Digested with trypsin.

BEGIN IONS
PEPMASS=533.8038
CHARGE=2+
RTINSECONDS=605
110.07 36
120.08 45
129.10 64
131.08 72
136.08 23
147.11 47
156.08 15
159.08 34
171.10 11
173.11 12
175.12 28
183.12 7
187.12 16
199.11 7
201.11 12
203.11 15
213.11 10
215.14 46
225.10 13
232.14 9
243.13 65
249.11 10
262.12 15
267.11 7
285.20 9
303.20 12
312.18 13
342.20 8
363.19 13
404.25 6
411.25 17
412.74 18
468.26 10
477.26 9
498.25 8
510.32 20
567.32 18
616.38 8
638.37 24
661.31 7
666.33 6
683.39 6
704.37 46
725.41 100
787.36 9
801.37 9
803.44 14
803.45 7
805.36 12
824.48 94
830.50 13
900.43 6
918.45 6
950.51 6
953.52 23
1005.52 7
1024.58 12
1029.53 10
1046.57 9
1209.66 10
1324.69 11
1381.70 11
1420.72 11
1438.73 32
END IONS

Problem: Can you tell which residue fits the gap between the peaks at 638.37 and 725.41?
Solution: The gap amounts to 87.04; the matching residue is serine (S) at residue mass 87.03.

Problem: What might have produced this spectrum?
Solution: LEVSQVVHR, 99%

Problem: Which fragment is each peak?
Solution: 175.12 y1 | 312.18 y2 | 411.25 y3 | 510.32 y4 | 638.37 y5 | 725.41 y6 | 824.48 y7 | 412.74 y7^2 | 953.52 y8 | 477.26 y8^2 | 243.13 b2 | 342.20 b3 | 468.26 y8-H2O^2 | 215.14 a2 | 110.07 immonium H

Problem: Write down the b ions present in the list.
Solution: b2 and b3.

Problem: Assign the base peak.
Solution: The signal at m/z 725.41 is annotated y6: the last 6 residues (SQVVHR), charge 1+.

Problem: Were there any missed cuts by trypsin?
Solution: None present.

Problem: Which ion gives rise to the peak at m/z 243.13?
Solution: The ion observed at m/z 243.13 is b2. It represents the first 2 residues (LE), charge 1+.